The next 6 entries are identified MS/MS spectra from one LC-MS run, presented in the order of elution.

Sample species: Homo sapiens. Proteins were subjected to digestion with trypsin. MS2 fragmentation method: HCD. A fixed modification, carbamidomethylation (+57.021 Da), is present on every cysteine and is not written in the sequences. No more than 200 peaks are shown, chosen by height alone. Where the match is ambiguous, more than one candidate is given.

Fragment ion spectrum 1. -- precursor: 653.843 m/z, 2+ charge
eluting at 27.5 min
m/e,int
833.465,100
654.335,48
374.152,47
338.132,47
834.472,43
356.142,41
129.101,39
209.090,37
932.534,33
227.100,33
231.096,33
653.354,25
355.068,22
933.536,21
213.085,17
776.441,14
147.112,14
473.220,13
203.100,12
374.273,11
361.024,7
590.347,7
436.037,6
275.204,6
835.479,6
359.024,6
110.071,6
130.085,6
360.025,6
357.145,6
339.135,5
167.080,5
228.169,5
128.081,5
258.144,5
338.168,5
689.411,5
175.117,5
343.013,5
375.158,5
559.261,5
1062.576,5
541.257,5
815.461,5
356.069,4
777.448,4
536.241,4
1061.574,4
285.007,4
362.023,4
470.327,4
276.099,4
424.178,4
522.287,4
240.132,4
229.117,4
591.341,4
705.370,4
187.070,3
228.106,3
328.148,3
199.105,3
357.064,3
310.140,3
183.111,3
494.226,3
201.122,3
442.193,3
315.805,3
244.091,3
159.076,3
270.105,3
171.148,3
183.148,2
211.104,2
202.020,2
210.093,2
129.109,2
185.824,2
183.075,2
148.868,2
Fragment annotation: y1 at 147.112, y2 at 275.204, y3 at 374.273, y5 at 590.347, y6 at 689.411, y7 at 776.441, y8 at 833.465, y9 at 932.534, y10 at 1061.574, y1-H2O at 129.101, y1-NH3 at 130.085, y8-H2O at 815.461, y10-H2O++ at 522.287, y7 isotope at 777.448, y8 isotope at 834.472, y8 2nd isotope at 835.479, y9 isotope at 933.536, y10 isotope at 1062.576
Suggested sequence: (+43.01)-TTEVGSVSEVKK, secure
Modified residues: carbamylation on the N-terminus

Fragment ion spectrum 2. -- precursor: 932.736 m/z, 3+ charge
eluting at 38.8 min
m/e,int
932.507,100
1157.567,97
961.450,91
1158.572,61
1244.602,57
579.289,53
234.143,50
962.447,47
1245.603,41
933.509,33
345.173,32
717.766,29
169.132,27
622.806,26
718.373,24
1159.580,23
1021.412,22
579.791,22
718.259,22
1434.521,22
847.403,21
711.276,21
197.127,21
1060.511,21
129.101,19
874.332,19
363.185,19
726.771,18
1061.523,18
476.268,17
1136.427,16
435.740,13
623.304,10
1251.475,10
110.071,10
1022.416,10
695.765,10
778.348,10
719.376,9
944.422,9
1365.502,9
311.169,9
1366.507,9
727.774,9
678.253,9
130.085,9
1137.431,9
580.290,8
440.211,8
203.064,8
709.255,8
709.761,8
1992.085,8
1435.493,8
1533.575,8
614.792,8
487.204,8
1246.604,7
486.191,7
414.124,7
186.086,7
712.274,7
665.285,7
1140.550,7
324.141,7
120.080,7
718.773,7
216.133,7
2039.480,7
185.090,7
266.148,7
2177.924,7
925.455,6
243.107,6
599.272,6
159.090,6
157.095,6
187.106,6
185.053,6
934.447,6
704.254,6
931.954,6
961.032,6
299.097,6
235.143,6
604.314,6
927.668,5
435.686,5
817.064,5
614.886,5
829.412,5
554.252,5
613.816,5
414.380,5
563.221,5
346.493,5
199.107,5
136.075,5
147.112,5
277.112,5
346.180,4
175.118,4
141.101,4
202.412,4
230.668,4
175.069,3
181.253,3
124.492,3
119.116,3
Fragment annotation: y1 at 147.112, y2 at 234.143, y3 at 363.185, y4 at 476.268, y6 at 718.373, y7 at 847.403, y8 at 961.450, y9 at 1060.511, y10 at 1157.567, y10++ at 579.289, y11 at 1244.602, y11++ at 622.806, b2 at 203.064, b6 at 711.276, b7 at 874.332, b8 at 1021.412, b9 at 1136.427, b10 at 1251.475, b11 at 1365.502, b12++ at 726.771, y1-H2O at 129.101, y1-NH3 at 130.085, y2-H2O at 216.133, y3-H2O at 345.173, y7-H2O at 829.412, y8-NH3 at 944.422, y10-NH3 at 1140.550, b2-H2O at 185.053, b12-H2O at 1434.521, b12-NH3 at 1435.493, b12-H2O++ at 717.766, b12-NH3++ at 718.259, b13-H2O at 1533.575, a2 at 175.069, internal-SP-CO at 157.095, internal-PV-CO at 169.132, internal-SP at 185.090, internal-GQ at 186.086, internal-SV at 187.106, internal-PV at 197.127, internal-NQ at 243.107, internal-PVN at 311.169, internal-WH at 324.141, internal-PVNE at 440.211, internal-NENQ at 486.191, internal-WHY at 487.204, internal-PVNEN at 554.252, internal-HYFD at 563.221, imm(H) at 110.071, imm(F) at 120.080, imm(Y) at 136.075, imm(W) at 159.090, y10++ isotope at 579.791, y10++ 2nd isotope at 580.290, y11++ isotope at 623.304, b6 isotope at 712.274, y6 isotope at 719.376, y8 isotope at 962.447, b8 isotope at 1022.416, y9 isotope at 1061.523, b9 isotope at 1137.431, y10 isotope at 1158.572, y10 2nd isotope at 1159.580, y11 isotope at 1245.603, y11 2nd isotope at 1246.604, b11 isotope at 1366.507
Suggested sequence: DSGQWHYFDDNSVSPVNENQIESK as its M+1 isotope, probable
Modified residues: none

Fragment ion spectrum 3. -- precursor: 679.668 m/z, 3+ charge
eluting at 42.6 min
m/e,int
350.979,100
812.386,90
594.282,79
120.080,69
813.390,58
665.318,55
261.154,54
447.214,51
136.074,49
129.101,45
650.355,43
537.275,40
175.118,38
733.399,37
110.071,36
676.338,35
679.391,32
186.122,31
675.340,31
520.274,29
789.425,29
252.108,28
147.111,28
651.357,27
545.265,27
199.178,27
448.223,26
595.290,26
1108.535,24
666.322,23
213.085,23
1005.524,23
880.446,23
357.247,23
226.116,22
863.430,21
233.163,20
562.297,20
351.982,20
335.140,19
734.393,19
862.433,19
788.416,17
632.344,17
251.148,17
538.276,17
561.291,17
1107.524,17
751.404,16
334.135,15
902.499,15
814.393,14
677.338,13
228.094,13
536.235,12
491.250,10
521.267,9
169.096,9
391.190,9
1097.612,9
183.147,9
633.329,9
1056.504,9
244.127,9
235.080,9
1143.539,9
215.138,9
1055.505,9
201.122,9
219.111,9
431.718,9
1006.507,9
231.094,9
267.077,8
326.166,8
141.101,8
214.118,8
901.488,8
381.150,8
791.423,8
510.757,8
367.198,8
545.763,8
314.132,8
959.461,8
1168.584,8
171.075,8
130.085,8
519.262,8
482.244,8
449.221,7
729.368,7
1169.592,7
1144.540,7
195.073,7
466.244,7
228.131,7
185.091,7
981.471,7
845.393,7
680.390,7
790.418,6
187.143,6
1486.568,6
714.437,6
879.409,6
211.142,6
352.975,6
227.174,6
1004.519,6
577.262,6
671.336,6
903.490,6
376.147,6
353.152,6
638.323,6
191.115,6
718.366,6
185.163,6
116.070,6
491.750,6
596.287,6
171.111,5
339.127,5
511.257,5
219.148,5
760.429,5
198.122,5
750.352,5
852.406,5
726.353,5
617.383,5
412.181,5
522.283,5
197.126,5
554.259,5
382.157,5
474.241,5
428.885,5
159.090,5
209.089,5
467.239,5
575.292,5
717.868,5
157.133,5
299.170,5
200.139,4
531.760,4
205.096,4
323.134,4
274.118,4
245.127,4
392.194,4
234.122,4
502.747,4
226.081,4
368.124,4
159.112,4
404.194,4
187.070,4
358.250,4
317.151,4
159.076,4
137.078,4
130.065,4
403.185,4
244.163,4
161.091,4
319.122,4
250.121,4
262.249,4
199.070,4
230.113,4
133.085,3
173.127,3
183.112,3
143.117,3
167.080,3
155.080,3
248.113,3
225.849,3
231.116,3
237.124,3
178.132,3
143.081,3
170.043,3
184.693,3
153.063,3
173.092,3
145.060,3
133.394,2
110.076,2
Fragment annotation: y1 at 147.111, y2 at 261.154, y4 at 447.214, y5 at 594.282, y6 at 665.318, y7 at 812.386, y10 at 1055.505, b2 at 252.108, b3 at 353.152, b4 at 466.244, b5 at 537.275, b6 at 650.355, b7 at 751.404, b8 at 880.446, b9++ at 491.250, y1-H2O at 129.101, y1-NH3 at 130.085, y2-NH3 at 244.127, y5-NH3 at 577.262, y9-NH3 at 981.471, b2-NH3 at 235.080, b3-H2O at 335.140, b5-H2O at 519.262, b6-H2O at 632.344, b6-NH3 at 633.329, b7-H2O at 733.399, b7-H2O++ at 367.198, b8-H2O at 862.433, b8-NH3 at 863.430, b8-H2O++ at 431.718, b9-H2O++ at 482.244, b10-H2O++ at 510.757, b11-H2O at 1107.524, internal-GS at 145.060, internal-TG at 159.076, internal-GE at 187.070, internal-TL-CO at 187.143, internal-FA-CO at 191.115, internal-TL-H2O at 197.126, internal-FG at 205.096, internal-TE-H2O at 213.085, internal-TL at 215.138, internal-FA at 219.111, internal-TE at 231.094, internal-FGE at 334.135, imm(H) at 110.071, imm(F) at 120.080, b9++ isotope at 491.750, b10-H2O++ isotope at 511.257, b5 isotope at 538.276, y5 isotope at 595.290, b6 isotope at 651.357, y6 isotope at 666.322, y7 isotope at 813.390, y7 2nd isotope at 814.393, y10 isotope at 1056.504, b11-H2O isotope at 1108.535
Suggested sequence: NHTLALTETGSVFAFGENK as its M+1 isotope, probable
Modified residues: none

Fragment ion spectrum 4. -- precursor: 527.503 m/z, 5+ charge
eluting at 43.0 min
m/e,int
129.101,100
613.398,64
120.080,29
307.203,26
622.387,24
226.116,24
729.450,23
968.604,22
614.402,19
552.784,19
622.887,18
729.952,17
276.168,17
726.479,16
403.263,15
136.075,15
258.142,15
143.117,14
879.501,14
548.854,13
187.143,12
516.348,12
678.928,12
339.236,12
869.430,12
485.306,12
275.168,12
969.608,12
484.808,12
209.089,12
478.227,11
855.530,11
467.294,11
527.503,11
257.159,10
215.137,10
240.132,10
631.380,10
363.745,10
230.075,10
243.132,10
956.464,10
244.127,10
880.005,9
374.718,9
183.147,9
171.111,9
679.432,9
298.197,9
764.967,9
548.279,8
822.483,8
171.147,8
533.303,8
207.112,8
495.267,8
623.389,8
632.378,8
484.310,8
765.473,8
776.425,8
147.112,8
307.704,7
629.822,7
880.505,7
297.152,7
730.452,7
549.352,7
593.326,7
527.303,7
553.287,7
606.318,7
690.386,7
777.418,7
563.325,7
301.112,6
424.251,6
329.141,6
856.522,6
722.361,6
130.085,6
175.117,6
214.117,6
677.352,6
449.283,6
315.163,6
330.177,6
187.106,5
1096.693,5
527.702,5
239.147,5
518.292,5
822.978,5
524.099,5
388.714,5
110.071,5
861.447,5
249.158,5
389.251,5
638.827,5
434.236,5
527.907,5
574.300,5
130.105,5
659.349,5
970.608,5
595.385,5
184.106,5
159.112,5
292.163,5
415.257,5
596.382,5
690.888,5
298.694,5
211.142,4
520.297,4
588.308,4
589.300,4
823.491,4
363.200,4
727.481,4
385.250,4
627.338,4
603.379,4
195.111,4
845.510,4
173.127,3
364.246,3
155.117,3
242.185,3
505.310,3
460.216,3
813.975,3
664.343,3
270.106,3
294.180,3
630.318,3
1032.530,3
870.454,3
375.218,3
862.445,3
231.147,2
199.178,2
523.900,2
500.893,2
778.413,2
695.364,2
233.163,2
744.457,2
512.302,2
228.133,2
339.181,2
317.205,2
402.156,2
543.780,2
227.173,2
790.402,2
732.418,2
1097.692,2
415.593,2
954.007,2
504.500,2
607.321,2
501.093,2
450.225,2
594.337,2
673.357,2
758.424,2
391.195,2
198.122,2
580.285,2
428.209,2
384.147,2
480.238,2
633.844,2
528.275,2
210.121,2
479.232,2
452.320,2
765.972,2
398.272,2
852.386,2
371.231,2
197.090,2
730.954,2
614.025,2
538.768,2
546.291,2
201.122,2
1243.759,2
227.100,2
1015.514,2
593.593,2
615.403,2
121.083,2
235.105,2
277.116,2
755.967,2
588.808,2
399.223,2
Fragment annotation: y1 at 147.112, y2 at 275.168, y3 at 403.263, y4 at 516.348, y5 at 613.398, y5++ at 307.203, y6 at 726.479, y6++ at 363.745, y7 at 855.530, y8 at 968.604, y8++ at 484.808, y9 at 1096.693, y9++ at 548.854, y10 at 1243.759, y10++ at 622.387, y10+++ at 415.257, y11++ at 678.928, y12++ at 729.450, y13++ at 764.967, y14++ at 822.483, y15++ at 879.501, b2 at 244.127, b3 at 315.163, b4 at 478.227, b5 at 606.318, b6 at 677.352, b6++ at 339.181, b7 at 776.425, b7++ at 388.714, b9++ at 495.267, b10++ at 552.784, b11++ at 588.308, b12++ at 638.827, b13++ at 695.364, b16+++ at 593.326, b17++ at 954.007, y1-H2O at 129.101, y1-NH3 at 130.085, y2-H2O at 257.159, y2-NH3 at 258.142, y3-H2O at 385.250, y5-NH3++ at 298.694, y13-H2O++ at 755.967, y14-NH3++ at 813.975, b2-H2O at 226.116, b2-NH3 at 227.100, b3-H2O at 297.152, b4-H2O at 460.216, b5-NH3 at 589.300, b6-H2O at 659.349, b6-H2O++ at 330.177, b7-H2O at 758.424, b10-H2O++ at 543.780, b12-H2O++ at 629.822, parent-NH3^5 at 523.900, parent^5 at 527.303, internal-AV-CO at 143.117, internal-AV at 171.111, internal-LP-CO at 183.147, internal-TI-CO at 187.143, internal-AY-CO at 207.112, internal-LP at 211.142, internal-VN at 214.117, internal-TI at 215.137, internal-ND at 230.075, internal-AY at 235.105, internal-KL at 242.185, internal-LE at 243.132, internal-FK at 276.168, internal-YK at 292.163, internal-NDA at 301.112, internal-VND at 329.141, internal-PLK at 339.236, internal-KAY at 363.200, internal-IFK at 389.251, internal-KAVV at 398.272, internal-NDAT at 402.156, internal-VVND at 428.209, internal-AYKA at 434.236, internal-LPLK at 452.320, internal-PLKQ at 467.294, internal-KLEL at 484.310, internal-FKLE at 518.292, imm(F) at 120.080, imm(Y) at 136.075, imm(F) isotope at 121.083, y1-H2O isotope at 130.105, y5++ isotope at 307.704, y6++ isotope at 364.246, y10+++ isotope at 415.593, b4 isotope at 479.232, y8++ isotope at 485.306, parent-NH3^5 isotope at 524.099, parent^5 isotope at 527.503, parent^5 2nd isotope at 527.702, parent^5 3rd isotope at 527.907, y9++ isotope at 549.352, b10++ isotope at 553.287, b11++ isotope at 588.808, b5 isotope at 607.321, y5 isotope at 614.402, y5 2nd isotope at 615.403, y10++ isotope at 622.887, y10++ 2nd isotope at 623.389, b12-H2O++ isotope at 630.318, y11++ isotope at 679.432, y6 isotope at 727.481, y12++ isotope at 729.952, y12++ 2nd isotope at 730.452, y12++ 3rd isotope at 730.954, y13++ isotope at 765.473, y13++ 2nd isotope at 765.972, y14++ isotope at 822.978, y15++ isotope at 880.005, y15++ 2nd isotope at 880.505, y8 isotope at 969.608, y8 2nd isotope at 970.608, y9 isotope at 1097.692
Suggested sequence: DKAYKAVVNDATIFKLELPLKQK as its M+1 isotope, probable
Modified residues: none

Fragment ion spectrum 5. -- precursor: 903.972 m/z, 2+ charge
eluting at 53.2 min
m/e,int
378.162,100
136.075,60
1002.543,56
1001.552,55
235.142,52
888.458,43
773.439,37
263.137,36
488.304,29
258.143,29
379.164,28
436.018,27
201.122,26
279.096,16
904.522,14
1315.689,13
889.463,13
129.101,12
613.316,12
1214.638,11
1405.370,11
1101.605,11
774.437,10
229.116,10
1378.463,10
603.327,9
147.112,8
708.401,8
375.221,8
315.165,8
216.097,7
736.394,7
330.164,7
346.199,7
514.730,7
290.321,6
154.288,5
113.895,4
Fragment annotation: y1 at 147.112, y3 at 375.221, y4 at 488.304, y5 at 603.327, y7 at 773.439, y8 at 888.458, y9 at 1001.552, y11 at 1214.638, y12 at 1315.689, b2 at 263.137, b3 at 378.162, y1-H2O at 129.101, y2-H2O at 258.143, a2 at 235.142, internal-DI-CO at 201.122, internal-TN at 216.097, internal-DI at 229.116, internal-YD at 279.096, internal-TNV at 315.165, internal-DIT at 330.164, imm(Y) at 136.075, b3 isotope at 379.164, y7 isotope at 774.437, y8 isotope at 889.463
Suggested sequence: VYDITNVLDGIDLVEK as its M+1 isotope, probable
Modified residues: none

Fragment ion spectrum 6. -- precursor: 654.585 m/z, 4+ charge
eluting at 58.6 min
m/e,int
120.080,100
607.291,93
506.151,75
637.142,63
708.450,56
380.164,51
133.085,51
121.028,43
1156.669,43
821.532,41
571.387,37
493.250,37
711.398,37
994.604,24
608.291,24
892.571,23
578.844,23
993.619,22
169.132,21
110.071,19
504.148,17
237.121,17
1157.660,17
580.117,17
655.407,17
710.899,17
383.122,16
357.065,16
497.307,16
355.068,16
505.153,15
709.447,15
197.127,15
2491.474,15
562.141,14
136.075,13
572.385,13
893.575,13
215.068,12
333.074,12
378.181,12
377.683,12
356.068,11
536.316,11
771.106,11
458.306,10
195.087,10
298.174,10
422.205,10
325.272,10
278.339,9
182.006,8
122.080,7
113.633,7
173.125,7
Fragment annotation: y4 at 458.306, y5 at 571.387, y6 at 708.450, y7 at 821.532, y8 at 892.571, y9 at 993.619, y9++ at 497.307, y10 at 1156.669, y10++ at 578.844, y12++ at 710.899, b2 at 195.087, b4 at 380.164, b5 at 493.250, b6 at 607.291, b7++ at 377.683, internal-PV-CO at 169.132, internal-PV at 197.127, internal-PVT at 298.174, imm(H) at 110.071, imm(F) at 120.080, imm(Y) at 136.075, b7++ isotope at 378.181, y5 isotope at 572.385, b6 isotope at 608.291, y12++ isotope at 711.398, y8 isotope at 893.575
Suggested sequence: HGANLNFEDPVTYYTALHIAVLR as its M+1 isotope, probable
Modified residues: none